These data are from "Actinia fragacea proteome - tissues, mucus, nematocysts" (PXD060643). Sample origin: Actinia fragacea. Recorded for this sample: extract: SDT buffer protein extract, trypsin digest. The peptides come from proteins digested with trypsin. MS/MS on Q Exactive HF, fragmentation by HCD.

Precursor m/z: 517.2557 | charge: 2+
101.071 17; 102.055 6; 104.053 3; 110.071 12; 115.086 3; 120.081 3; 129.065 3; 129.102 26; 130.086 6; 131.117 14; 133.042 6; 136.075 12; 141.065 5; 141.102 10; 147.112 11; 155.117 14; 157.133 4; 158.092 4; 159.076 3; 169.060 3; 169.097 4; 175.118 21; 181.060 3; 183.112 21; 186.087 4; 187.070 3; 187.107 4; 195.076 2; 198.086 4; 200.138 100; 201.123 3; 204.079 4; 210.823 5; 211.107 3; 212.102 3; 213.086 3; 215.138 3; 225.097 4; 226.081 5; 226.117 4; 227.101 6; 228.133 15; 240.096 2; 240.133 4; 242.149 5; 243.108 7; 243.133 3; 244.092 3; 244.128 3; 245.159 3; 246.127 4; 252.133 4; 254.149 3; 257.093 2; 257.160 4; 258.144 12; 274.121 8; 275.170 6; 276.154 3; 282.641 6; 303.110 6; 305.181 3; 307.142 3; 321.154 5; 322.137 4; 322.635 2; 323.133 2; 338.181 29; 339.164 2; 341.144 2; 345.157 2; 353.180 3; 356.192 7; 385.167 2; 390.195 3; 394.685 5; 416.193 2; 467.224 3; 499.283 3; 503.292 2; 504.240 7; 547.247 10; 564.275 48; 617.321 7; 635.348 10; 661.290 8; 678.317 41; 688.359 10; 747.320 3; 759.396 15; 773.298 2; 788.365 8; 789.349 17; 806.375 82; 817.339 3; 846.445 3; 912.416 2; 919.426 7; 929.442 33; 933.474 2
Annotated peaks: 175.12 y1 +R | 338.18 y2 +Y | 467.22 y3 +E | 564.28 y4 +P | 282.64 y4 2+ | 678.32 y5 +N | 806.38 y6 +Q | 228.13 b2 +NI | 356.19 b3 +Q | 158.09 y1-NH3 | 321.15 y2-NH3 | 547.25 y4-NH3 | 661.29 y5-NH3 | 788.37 y6-H2O | 789.35 y6-NH3 | 394.69 y6-H2O 2+ | 211.11 b2-NH3 | 339.16 b3-NH3 | 200.14 a2 | 212.10 internal-NP | 227.10 internal-PE | 242.15 internal-IQ | 243.11 internal-QN | 323.13 internal-NPE-H2O | 341.14 internal-NPE | 101.07 Imm-Q | 102.06 Imm-E | 136.08 Imm-Y
Proposed peptide: NIQNPEYR (0.99)
Monoisotopic mass: 1032.4989 Da | Error: -1.9 ppm | Cleavages seen: 6 of 7 | Source protein: Trichohyalin-like isoform X1 (LOC116299023, A0A6P8IDH8) | Observed mass: 1032.497 Da | Residues whose order the peaks leave open: N1-I2